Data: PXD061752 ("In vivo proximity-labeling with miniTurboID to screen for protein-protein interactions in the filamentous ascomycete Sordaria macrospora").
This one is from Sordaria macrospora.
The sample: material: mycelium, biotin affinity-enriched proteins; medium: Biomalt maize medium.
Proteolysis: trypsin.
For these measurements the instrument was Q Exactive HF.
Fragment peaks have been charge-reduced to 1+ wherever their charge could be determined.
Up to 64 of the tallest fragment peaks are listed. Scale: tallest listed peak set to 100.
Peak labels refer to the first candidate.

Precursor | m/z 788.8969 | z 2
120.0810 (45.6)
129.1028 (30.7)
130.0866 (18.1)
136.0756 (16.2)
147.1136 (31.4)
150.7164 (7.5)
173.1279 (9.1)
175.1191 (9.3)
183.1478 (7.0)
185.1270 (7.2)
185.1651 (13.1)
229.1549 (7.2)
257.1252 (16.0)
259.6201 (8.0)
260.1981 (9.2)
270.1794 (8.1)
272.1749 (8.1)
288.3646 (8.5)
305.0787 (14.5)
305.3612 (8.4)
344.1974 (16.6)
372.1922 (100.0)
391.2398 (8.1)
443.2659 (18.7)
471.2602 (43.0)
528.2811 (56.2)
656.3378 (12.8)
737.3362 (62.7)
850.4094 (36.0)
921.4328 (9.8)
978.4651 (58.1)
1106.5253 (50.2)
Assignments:
- imm(F), 120.0810
- y(1)-H2O, 129.1028
- y(1)-NH3, 130.0866
- y(1), 147.1136
- AI internal, 185.1270
- GAGA internal, 257.1252
- y(2), 260.1981
- LVG internal, 270.1794
- a(3), 344.1974
- b(3), 372.1922
- y(3), 391.2398
- a(4), 443.2659
- b(4), 471.2602
- b(5), 528.2811
- b(7), 656.3378
- y(6), 737.3362
- y(7), 850.4094
- y(9), 978.4651
- y(11), 1106.5253
Best hit: [-17.0265]-QFLVGAGAIGC[+57.0215]EMLK (confidence 0.99)
Mass error: +0.2 ppm; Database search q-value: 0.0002; Source protein: Ubiquitin-activating enzyme E1 1 (SMACR_01774, A0A8S9A3E3); Observed mass: 1575.779 Da; Residues the ladder does not order: Q1-L3, G10-E12